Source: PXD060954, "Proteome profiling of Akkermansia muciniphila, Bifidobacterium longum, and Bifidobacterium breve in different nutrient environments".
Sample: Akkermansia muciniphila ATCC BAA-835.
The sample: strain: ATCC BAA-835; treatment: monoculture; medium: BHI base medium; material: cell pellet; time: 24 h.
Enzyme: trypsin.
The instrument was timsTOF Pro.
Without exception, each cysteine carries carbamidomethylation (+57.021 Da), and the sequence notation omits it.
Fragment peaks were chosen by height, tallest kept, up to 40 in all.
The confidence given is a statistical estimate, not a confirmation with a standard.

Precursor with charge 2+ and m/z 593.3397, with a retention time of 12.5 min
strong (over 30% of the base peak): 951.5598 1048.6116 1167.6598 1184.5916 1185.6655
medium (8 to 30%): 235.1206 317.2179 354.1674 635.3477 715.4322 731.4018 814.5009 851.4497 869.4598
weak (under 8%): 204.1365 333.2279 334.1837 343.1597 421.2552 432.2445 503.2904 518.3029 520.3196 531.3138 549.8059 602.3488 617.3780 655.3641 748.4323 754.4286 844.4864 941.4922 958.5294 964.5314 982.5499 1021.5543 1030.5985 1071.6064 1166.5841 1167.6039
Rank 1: HPHVLAVDLGK [confident]
Precursor error: -1.5 ppm
Share of listed intensity explained: 58%
Bond coverage: 9 of 10
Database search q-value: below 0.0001
Protein match: beta-galactosidase (Amuc_0824, B2UQC2)
Precursor neutral mass: 1184.665 Da
Stretches of unproven order: G10-K11
Labelled peaks: y2 = 204.14, b2 = 235.12, y3 = 317.22, internal PHV = 334.18, b3-H2O = 354.17, internal HVLA = 421.26, y4 = 432.24, y5 = 531.31, y6 = 602.35, internal PHVLAV = 617.38, b6 = 655.36, y7 = 715.43, b7 = 754.43, y8 = 814.50, b8-H2O = 851.45, b8 = 869.46, y9 = 951.56, b9-H2O = 964.53, b9 = 982.55, b10-H2O = 1021.55, y10-H2O = 1030.60, y10 = 1048.61, prec = 1185.67